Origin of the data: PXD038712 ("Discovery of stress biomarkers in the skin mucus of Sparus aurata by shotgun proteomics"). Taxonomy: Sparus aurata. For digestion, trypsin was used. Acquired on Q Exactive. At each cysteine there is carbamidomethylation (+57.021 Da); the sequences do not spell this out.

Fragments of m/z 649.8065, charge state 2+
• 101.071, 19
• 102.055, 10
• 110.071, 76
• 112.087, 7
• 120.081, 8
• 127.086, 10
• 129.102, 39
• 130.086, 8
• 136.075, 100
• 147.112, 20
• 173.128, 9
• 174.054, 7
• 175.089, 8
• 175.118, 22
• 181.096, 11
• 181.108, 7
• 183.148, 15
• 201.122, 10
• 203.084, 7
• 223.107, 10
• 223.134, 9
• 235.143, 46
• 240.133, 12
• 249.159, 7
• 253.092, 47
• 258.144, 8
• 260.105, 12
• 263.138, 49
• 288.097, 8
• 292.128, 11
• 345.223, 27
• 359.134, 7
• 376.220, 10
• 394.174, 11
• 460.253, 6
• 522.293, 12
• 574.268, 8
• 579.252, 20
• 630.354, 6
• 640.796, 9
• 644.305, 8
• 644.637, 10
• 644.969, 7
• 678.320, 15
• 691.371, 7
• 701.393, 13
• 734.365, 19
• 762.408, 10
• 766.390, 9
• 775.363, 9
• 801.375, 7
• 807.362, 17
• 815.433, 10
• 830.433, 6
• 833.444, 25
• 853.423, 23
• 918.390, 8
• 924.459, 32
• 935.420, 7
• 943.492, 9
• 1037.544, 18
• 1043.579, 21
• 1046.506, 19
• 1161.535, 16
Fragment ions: 147.11 y1 +K; 394.17 y3 +CS; 579.25 y5 +GQ; 678.32 y6 +V; 807.36 y7 +E; 935.42 y8 +Q; 201.12 b2 +LS; 129.10 y1-H2O; 130.09 y1-NH3; 918.39 y8-NH3; 173.13 a2; 640.80 prec-H2O²⁺; 101.07 imm Q; 102.06 imm E; 136.08 imm Y
Top candidate: LSYQEVGQCSK - 0.99
Mods: only the fixed ones
Formula: C54H87N15O20S
Precursor error: +0.9 ppm
Source protein: TBC1 domain family member 4 (TBC1D4, A0A671USU1)
Location: 776-786
Neutral mass: 1297.598 Da
Residues the ladder does not order: L1-S2, G7-Q8, C9-S10